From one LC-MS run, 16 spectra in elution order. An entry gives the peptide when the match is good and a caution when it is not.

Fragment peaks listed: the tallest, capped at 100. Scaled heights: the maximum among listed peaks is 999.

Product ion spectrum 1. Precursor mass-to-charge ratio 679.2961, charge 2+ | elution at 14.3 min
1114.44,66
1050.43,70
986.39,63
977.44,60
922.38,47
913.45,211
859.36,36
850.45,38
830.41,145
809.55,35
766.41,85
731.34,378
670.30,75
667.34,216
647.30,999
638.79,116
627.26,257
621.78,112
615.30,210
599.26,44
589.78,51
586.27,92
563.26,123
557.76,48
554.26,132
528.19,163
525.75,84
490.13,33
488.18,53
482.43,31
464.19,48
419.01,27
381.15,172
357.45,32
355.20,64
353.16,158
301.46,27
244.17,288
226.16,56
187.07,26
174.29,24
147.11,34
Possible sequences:
1) DAGHM[Oxidation]VPM[Oxidation]DQPK, firm
Calculated monoisotopic mass: 1356.5802 Da; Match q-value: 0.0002
Peaks accounted for: y1 = 147.11, b2 = 187.07, y2-H2O = 226.16, y2 = 244.17, a4 = 353.16, y3-NH3 = 355.20, b4 = 381.15, b5-CH4SO = 464.19, int. PM[Oxidation]DQ = 488.18, y9-CH4SO++ = 525.75, b5 = 528.19, y10-CH4SO++ = 554.26, y9++ = 557.76, b6-CH4SO = 563.26, y10++ = 586.27, y11-CH4SO++ = 589.78, a6 = 599.26, y11++ = 621.78, b6 = 627.26, precursor-CH4SO++ = 647.30, y6-CH4SO = 667.34, precursor-H2O++ = 670.30, y6 = 731.34, y7-CH4SO = 766.41, y7 = 830.41, y8-CH4SO = 913.45, b9-CH4SO = 922.38, y8 = 977.44, b9 = 986.39, b10-CH4SO = 1050.43, b10 = 1114.44

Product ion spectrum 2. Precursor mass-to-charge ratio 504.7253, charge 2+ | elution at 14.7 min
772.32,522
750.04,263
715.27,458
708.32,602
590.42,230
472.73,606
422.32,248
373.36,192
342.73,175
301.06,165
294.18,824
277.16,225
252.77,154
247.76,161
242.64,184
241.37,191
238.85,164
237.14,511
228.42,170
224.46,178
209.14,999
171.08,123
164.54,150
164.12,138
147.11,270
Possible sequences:
1) HVSEM[Oxidation]DFK, good
Calculated monoisotopic mass: 1007.4382 Da; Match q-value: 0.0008
Peaks accounted for: y1 = 147.11, a2 = 209.14, b2 = 237.14, y2 = 294.18, precursor-CH4SO++ = 472.73, y6-CH4SO = 708.32, b6 = 715.27, y6 = 772.32

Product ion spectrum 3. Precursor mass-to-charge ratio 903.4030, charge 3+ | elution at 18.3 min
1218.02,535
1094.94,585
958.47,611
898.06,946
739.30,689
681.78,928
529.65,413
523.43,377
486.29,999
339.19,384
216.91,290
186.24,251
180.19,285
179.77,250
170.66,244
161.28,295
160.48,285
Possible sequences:
1) KGHDADVEHEEDDATTSEQQPIEK, tentative
Peaks accounted for: y4 = 486.29, b12++ = 681.78, b13++ = 739.30, y8 = 958.47

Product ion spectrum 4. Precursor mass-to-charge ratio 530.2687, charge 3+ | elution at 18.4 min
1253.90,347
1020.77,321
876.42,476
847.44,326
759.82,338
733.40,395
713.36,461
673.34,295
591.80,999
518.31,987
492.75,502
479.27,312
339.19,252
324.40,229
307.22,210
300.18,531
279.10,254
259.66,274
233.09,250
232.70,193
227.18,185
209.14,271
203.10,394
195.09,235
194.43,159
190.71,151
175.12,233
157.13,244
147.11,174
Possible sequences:
1) YDKPTHNSQPVFR, firm
Calculated monoisotopic mass: 1587.7794 Da; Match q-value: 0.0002
Peaks accounted for: y1 = 175.12, y4++ = 259.66, b2 = 279.10, y8++ = 492.75, y4 = 518.31, y10++ = 591.80, y12++ = 713.36, y6 = 733.40, y7 = 847.44

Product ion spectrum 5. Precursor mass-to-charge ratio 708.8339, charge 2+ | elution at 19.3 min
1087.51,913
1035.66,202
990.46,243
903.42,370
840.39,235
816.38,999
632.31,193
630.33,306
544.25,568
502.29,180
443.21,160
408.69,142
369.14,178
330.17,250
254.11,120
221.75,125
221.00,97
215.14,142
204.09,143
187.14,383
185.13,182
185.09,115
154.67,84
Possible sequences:
1) TLDPSSPSPSDASR, good
Calculated monoisotopic mass: 1415.6529 Da; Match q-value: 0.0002
Peaks accounted for: int. PS = 185.09, a2 = 187.14, b2 = 215.14, b3 = 330.17, y8++ = 408.69, y9-H2O++ = 443.21, y11++ = 544.25, y6 = 632.31, y8 = 816.38, y9 = 903.42, y10 = 990.46, y11 = 1087.51

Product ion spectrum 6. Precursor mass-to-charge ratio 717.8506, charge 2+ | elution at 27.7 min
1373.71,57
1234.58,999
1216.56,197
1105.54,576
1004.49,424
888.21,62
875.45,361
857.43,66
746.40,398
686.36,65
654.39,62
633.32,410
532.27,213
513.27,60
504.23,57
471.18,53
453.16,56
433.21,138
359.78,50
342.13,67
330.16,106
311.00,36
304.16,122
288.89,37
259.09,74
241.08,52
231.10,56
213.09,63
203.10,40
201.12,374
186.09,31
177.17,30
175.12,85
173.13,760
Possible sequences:
1) TVETEELTVEER, firm
Calculated monoisotopic mass: 1433.6886 Da; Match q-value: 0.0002
Peaks accounted for: a2 = 173.13, y1 = 175.12, b2 = 201.12, int. ET-CO = 203.10, int. ET-H2O = 213.09, int. ET = 231.10, int. EE-H2O = 241.08, int. EE = 259.09, y2 = 304.16, b3 = 330.16, y3 = 433.21, y4 = 532.27, y5 = 633.32, y6 = 746.40, y7-H2O = 857.43, y7 = 875.45, y8 = 1004.49, y9 = 1105.54, y10-H2O = 1216.56, y10 = 1234.58

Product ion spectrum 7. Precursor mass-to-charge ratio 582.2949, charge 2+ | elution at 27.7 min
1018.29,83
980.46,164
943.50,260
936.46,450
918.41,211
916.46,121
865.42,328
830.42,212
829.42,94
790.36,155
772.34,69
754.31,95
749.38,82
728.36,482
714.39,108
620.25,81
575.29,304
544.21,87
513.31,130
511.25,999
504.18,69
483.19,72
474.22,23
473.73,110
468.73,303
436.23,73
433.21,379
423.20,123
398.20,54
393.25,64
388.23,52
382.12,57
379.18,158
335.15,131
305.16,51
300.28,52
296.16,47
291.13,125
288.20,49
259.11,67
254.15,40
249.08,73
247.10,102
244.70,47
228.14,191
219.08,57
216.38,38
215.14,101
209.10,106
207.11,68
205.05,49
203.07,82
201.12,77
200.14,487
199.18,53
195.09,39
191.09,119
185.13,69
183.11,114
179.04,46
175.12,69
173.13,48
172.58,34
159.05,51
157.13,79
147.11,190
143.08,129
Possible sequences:
1) NIAHGYDFVK, firm
Calculated monoisotopic mass: 1162.5771 Da; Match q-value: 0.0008
Peaks accounted for: y1 = 147.11, a2 = 200.14, b2 = 228.14, y3 = 393.25, y7++ = 433.21, b4 = 436.23, y8++ = 468.73, y6 = 728.36, b7-NH3 = 754.31, y7 = 865.42, b8 = 918.41, y8 = 936.46

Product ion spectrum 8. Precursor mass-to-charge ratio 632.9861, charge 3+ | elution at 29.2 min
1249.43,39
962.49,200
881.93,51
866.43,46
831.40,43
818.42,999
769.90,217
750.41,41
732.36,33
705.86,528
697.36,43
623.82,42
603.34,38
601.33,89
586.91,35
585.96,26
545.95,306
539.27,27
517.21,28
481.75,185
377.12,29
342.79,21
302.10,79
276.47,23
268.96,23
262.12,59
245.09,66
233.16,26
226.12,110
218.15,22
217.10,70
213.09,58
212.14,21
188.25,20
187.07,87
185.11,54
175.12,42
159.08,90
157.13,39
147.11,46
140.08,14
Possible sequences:
1) FNPQFPNQRPSPPQSR, good
Calculated monoisotopic mass: 1895.9391 Da; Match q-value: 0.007
Peaks accounted for: y1 = 175.12, int. PQ = 226.12, b2-NH3 = 245.09, b2 = 262.12, y14+++ = 545.95, y11-NH3++ = 623.82, y12-NH3++ = 697.36, y12++ = 705.86, y13++ = 769.90, y15-H2O++ = 866.43

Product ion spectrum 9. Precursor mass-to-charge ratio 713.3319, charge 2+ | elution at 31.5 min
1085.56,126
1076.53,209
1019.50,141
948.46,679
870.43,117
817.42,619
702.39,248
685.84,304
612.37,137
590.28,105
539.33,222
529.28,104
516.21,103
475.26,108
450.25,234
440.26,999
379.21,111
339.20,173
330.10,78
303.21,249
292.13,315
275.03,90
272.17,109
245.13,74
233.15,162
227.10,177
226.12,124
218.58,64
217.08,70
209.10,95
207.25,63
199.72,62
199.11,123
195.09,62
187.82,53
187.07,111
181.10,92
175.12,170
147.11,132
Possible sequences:
1) GEYQMDYVPAPR, firm
Calculated monoisotopic mass: 1424.6395 Da; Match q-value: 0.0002
Peaks accounted for: y1 = 175.12, b2 = 187.07, y2 = 272.17, int. YQ = 292.13, y4 = 440.26, y5 = 539.33, y6 = 702.39, y7 = 817.42, y8 = 948.46, y9 = 1076.53

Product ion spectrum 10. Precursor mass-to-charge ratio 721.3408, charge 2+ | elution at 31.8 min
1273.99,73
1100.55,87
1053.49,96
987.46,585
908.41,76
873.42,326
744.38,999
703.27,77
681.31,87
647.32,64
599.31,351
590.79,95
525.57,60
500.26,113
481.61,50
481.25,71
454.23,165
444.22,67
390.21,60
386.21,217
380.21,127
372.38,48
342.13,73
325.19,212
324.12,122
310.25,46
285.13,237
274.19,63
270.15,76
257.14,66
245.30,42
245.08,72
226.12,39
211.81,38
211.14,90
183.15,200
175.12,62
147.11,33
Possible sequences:
1) EDPLNEPFNPNR, firm
Calculated monoisotopic mass: 1440.6634 Da; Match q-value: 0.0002
Peaks accounted for: y1 = 175.12, int. PL-CO = 183.15, int. PL = 211.14, b2 = 245.08, b3-H2O = 324.12, int. PLN = 325.19, b3 = 342.13, y3 = 386.21, int. PLNE = 454.23, y4 = 500.26, y10-NH3++ = 590.79, y10++ = 599.31, y5 = 647.32, y6 = 744.38, y7 = 873.42, y8 = 987.46, y9 = 1100.55

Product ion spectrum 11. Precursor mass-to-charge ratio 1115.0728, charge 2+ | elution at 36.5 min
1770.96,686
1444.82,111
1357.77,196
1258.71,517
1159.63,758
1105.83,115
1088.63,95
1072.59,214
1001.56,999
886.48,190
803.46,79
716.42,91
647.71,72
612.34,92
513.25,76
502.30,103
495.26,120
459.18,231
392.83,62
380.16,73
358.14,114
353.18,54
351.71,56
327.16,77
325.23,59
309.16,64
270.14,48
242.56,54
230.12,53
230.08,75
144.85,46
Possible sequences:
1) DNQTPTQSVVSAPTSTLQNLK, firm
Calculated monoisotopic mass: 2228.1285 Da; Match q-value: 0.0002
Peaks accounted for: b2 = 230.08, int. QTP-H2O = 309.16, int. QTP = 327.16, b3 = 358.14, b4 = 459.18, y4 = 502.30, int. PTQSVV = 612.34, y7 = 803.46, y9 = 1001.56, y10 = 1072.59, y11 = 1159.63, y12 = 1258.71, y13 = 1357.77, y17 = 1770.96

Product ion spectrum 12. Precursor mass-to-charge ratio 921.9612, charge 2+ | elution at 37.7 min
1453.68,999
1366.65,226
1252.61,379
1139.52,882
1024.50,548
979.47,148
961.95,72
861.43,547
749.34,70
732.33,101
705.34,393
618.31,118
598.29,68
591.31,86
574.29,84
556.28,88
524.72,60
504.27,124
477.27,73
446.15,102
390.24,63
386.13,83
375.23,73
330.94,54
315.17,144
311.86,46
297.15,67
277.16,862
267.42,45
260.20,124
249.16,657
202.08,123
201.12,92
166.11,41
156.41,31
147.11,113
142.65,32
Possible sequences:
1) LYISNLDYGVSNEDIK, firm
Calculated monoisotopic mass: 1841.9047 Da; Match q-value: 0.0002
Peaks accounted for: y1 = 147.11, int. IS = 201.12, int. SN = 202.08, a2 = 249.16, y2 = 260.20, b2 = 277.16, int. ISN-H2O = 297.15, int. ISN = 315.17, y3 = 375.23, b3 = 390.24, int. SNED = 446.15, b4 = 477.27, y4 = 504.27, b5-NH3 = 574.29, b5 = 591.31, y5 = 618.31, y6 = 705.34, y8 = 861.43, y9 = 1024.50, y10 = 1139.52, y11 = 1252.61, y12 = 1366.65, y13 = 1453.68

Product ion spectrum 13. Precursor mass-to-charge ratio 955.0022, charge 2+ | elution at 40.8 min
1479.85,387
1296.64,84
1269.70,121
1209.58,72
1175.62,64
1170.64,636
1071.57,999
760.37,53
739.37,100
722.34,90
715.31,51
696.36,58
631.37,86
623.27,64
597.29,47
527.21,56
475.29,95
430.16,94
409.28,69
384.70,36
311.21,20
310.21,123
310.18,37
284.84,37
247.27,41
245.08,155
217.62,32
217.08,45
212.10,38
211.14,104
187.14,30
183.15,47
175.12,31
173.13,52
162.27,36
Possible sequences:
1) DEANPLVVPLDDGVVQTK, good
Calculated monoisotopic mass: 1907.9840 Da; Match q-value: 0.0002
Peaks accounted for: int. PL-CO = 183.15, int. PL = 211.14, int. NP = 212.10, a2 = 217.08, b2 = 245.08, int. PLV = 310.21, int. PLVV = 409.28, b4 = 430.16, y4 = 475.29, b5 = 527.21, int. PLDDGV = 597.29, b6-NH3 = 623.27, y6 = 631.37, b7-NH3 = 722.34, b7 = 739.37, y10 = 1071.57, y11 = 1170.64, y12 = 1269.70, y14 = 1479.85

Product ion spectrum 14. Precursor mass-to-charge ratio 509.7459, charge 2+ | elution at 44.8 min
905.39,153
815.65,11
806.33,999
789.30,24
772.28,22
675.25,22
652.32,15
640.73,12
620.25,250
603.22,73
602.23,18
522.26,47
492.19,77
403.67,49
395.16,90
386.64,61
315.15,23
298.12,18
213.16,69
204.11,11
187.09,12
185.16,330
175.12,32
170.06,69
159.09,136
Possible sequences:
1) LVWNEDDK, good
Calculated monoisotopic mass: 1017.4767 Da; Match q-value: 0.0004
Peaks accounted for: imm. W = 159.09, a2 = 185.16, b2 = 213.16, y6-NH3++ = 395.16, y6++ = 403.67, y5-H2O = 602.23, y5-NH3 = 603.22, y5 = 620.25, y6-NH3 = 789.30, y6 = 806.33, y7 = 905.39

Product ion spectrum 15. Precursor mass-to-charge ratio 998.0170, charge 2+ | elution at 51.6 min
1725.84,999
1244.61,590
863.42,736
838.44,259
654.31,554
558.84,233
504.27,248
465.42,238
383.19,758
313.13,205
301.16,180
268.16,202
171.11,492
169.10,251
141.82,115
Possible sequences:
1) AVVPAVDVMFQALSEFGSK, good
Calculated monoisotopic mass: 1994.0183 Da; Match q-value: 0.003
Peaks accounted for: int. PA = 169.10, b2 = 171.11, int. VPA = 268.16, int. PAVD = 383.19, y6 = 654.31, y8 = 838.44, y16++ = 863.42, y11 = 1244.61, y16 = 1725.84

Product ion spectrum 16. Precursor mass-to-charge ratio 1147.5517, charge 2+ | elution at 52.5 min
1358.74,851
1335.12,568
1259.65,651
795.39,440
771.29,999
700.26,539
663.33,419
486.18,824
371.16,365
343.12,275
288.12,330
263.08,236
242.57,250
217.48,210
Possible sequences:
1) [Gln->pyro-Glu]-QSTADMTAFVQNLLQQMQTR, good
Calculated monoisotopic mass: 2293.0831 Da; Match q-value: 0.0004
Peaks accounted for: b4 = 371.16, b5 = 486.18, y5 = 663.33, b7-H2O = 700.26, b8-H2O = 771.29, y10 = 1259.65

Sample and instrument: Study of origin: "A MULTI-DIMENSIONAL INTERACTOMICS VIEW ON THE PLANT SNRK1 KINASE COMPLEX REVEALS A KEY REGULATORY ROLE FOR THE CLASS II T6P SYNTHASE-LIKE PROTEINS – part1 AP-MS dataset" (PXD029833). Sampled organism(s): Arabidopsis thaliana. For digestion, trypsin was used.